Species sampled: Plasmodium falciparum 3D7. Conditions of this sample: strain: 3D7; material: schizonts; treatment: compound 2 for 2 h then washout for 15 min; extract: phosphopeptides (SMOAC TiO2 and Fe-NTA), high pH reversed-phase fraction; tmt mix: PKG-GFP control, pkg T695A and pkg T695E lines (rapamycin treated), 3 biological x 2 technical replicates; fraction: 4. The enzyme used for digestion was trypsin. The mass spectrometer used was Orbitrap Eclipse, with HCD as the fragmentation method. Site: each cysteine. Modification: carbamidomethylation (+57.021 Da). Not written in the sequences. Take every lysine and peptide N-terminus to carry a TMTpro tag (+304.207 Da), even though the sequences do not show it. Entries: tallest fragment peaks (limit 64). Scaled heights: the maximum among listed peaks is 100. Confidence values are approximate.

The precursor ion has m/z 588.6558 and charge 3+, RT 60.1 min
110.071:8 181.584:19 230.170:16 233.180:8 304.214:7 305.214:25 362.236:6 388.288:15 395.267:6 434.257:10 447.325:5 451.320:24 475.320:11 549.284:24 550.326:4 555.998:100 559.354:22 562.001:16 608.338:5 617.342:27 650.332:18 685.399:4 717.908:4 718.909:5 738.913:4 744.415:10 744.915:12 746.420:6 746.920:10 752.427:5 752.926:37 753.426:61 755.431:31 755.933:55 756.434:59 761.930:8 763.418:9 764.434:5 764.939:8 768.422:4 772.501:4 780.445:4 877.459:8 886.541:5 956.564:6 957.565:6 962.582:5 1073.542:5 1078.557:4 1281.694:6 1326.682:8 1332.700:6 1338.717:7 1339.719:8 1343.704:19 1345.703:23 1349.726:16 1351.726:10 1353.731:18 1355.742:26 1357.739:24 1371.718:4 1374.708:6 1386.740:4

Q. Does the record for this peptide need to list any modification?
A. The answer is yes: phosphorylation on S7.

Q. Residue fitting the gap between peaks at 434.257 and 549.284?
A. For a gap of 115.027, the match is aspartate (D), with residue mass 115.027.

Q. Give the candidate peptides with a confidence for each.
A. EDTLNLS[Phospho]RK, probability 0.99

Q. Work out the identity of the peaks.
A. 304.214 (y2^2) | 305.214 (tag ion) | 395.267 (y4-98^2) | 434.257 (b1) | 451.320 (y1) | 549.284 (b2) | 555.998 (precursor-98^3) | 559.354 (y7-98^2) | 608.338 (y7^2) | 650.332 (b3) | 763.418 (b4) | 877.459 (b5)

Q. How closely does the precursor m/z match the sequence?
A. The computed m/z is 588.6565; the error is therefore -1.1 ppm.

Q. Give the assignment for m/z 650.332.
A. The ion b3 gives the peak at m/z 650.332; it corresponds to the first 3 residues (EDT), charge 1+.